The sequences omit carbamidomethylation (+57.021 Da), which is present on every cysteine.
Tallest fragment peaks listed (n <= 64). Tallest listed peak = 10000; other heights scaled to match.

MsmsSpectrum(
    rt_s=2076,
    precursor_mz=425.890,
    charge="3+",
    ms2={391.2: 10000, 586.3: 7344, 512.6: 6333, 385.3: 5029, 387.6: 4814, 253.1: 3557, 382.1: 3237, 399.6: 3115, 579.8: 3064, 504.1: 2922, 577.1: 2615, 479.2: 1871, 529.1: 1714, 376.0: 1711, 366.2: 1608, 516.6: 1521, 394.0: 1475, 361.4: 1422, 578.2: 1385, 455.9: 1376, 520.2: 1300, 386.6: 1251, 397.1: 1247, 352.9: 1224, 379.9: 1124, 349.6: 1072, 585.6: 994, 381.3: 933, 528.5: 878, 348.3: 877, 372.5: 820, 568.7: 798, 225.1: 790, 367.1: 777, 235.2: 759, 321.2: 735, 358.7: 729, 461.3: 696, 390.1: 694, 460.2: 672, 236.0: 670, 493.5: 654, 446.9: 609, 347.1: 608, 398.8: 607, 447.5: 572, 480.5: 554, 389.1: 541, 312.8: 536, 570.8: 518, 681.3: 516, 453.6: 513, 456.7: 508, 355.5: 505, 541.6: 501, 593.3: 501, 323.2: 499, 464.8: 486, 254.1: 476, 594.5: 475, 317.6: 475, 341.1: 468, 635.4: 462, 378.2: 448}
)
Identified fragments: y5 504.1; y6^2 321.2; y7^2 349.6; y8^2 399.6; y10^2 512.6; y11^3 387.6; b2 253.1; b3 366.2; b4 479.2; b7^2 386.6; b10^2 529.1; b11^2 585.6; b11^3 391.2; b4-18 461.3; a2 225.1; y9^2 or b8-18^2 455.9
Match: DHLIVGHRGANS, probability 99%
Chemical formula: C53H86N20O17
Share of listed intensity explained: 44%
Cleavages seen: 9 of 11
Source protein: Aconitase-ribosomal protein bL21m fusion protein (aco2, Q9P7D4)
Order not shown by the fragments: R8-A10

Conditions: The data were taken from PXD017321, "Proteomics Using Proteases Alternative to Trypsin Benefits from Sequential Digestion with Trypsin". Sample origin: Schizosaccharomyces pombe OY26. Sample details: strain: oy26; material: whole cell lysate; extract: in-gel digest with AspN. The peptides result from digestion with Asp-N. Instrument and fragmentation method: LTQ Orbitrap Elite, CID. Fragments were measured at unit resolution, so match them within 0.5 m/z.